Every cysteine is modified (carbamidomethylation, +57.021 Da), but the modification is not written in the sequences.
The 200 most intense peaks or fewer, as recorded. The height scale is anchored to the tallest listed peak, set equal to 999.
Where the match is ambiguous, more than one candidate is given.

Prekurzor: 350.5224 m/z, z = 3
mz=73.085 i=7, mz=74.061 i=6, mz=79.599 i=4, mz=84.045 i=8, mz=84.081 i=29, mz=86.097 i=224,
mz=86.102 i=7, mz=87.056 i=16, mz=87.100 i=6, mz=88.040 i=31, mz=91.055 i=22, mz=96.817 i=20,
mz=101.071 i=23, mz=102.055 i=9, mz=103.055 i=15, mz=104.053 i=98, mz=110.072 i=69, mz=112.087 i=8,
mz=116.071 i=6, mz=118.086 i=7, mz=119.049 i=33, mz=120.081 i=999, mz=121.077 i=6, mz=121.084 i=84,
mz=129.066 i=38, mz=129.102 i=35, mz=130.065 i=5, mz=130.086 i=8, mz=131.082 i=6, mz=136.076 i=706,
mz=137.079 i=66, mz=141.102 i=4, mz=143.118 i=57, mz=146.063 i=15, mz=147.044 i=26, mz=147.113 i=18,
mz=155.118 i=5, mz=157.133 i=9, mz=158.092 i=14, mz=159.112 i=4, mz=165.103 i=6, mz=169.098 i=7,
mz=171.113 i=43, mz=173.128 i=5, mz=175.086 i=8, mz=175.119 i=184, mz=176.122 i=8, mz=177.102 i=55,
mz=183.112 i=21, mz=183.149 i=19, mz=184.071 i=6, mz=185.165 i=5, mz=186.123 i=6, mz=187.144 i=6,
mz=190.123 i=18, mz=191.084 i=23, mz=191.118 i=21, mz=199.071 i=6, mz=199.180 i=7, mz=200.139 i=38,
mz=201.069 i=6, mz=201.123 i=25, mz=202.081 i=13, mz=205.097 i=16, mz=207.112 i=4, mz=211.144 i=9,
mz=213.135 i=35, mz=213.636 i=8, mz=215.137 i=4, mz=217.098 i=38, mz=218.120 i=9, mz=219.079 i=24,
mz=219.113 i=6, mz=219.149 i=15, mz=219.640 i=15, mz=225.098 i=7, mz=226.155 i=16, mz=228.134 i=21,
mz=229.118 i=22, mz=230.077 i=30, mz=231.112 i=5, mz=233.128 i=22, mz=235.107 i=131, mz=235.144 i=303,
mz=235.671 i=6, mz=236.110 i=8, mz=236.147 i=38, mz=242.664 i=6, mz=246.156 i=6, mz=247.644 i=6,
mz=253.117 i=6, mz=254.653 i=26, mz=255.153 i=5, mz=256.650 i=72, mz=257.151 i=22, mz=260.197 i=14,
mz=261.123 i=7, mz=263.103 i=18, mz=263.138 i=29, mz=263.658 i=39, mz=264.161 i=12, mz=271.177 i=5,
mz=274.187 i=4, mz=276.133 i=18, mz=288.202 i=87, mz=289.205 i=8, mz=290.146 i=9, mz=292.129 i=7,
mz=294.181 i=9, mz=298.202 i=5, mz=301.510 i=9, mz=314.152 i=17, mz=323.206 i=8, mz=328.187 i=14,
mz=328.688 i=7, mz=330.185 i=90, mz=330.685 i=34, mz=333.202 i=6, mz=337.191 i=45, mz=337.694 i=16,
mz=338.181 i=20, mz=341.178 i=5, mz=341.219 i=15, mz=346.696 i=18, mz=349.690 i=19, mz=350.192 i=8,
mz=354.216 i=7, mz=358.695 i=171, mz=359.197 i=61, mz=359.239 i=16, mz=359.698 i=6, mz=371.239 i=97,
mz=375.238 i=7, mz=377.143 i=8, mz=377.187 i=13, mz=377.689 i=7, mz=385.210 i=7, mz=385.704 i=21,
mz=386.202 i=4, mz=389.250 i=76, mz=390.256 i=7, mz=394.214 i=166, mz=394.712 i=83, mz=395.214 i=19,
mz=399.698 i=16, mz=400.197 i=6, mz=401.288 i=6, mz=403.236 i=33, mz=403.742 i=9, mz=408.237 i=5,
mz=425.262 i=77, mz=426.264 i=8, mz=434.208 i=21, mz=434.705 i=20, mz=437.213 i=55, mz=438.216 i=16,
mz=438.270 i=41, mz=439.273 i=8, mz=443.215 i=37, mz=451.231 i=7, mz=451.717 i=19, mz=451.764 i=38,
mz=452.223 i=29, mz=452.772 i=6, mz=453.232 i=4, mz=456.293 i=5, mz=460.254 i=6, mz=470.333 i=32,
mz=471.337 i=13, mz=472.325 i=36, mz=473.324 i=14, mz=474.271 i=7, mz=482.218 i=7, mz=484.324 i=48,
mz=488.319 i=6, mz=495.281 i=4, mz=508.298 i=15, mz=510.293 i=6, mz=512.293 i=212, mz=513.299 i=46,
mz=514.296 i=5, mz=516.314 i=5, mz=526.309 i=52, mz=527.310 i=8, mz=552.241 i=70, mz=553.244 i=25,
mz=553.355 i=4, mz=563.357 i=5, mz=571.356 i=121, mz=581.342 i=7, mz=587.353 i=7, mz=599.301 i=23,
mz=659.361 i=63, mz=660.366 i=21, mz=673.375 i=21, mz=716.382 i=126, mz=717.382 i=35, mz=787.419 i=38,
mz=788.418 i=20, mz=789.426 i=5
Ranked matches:
#1 YVAGFSHLR (prob. 99%)
PTMs: none
Chemical formula: C49H72N14O12
Theoretical neutral mass: 1048.5454 Da
Precursor mass error: -0.0 ppm
Intensity explained: 67%
Precursor neutral mass: 1048.545 Da
Cleavage: one end was not made by the enzyme
Order not fixed by the main ion series: Y1-V2
Assigned peaks: 86.097 imm L/I, 87.100 imm L/I 13C, 101.071 internal AG-28, 110.072 imm H, 112.087 imm R-17, 120.081 imm F, 121.084 imm F 13C, 129.066 internal AG, 136.076 imm Y, 137.079 imm Y 13C, 143.118 internal VA-28, 158.092 y(1)-17, 171.113 internal VA, 175.119 y(1), 176.122 y(1) 13C, 177.102 internal GF-28, 205.097 internal GF, 207.112 internal FS-28, 213.135 y(3)^2, 213.636 y(3)^2 13C, 217.098 internal FS-18, 225.098 internal SH, 228.134 internal VAG, 235.107 internal FS, 235.144 a(2), 236.110 internal FS 13C, 236.147 a(2) 13C, 247.644 y(4)-18^2, 256.650 y(4)^2, 257.151 y(4)^2 13C, 263.138 b(2), 271.177 y(2)-17, 276.133 internal AGF, 288.202 y(2), 289.205 y(2) 13C, 292.129 internal GFS, 330.185 y(5)^2, 330.685 y(5)^2 13C, 338.181 internal SHL, 358.695 y(6)^2, 359.197 y(6)^2 13C, 359.698 y(6)^2 13C2, 385.210 y(7)-18^2, 385.704 y(7)-17^2, 386.202 y(7)-17^2 13C, 394.214 y(7)^2, 394.712 y(7)^2 13C, 395.214 y(7)^2 13C2, 408.237 y(3)-17, 425.262 y(3), 426.264 y(3) 13C, 512.293 y(4), 513.299 y(4) 13C, 659.361 y(5), 660.366 y(5) 13C, 716.382 y(6), 717.382 y(6) 13C, 787.419 y(7), 788.418 y(7) 13C, 789.426 y(7) 13C2

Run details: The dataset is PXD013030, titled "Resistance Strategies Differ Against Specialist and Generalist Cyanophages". Enzyme used for proteolysis: trypsin. Mass spectrometer Q Exactive, fragmentation HCD.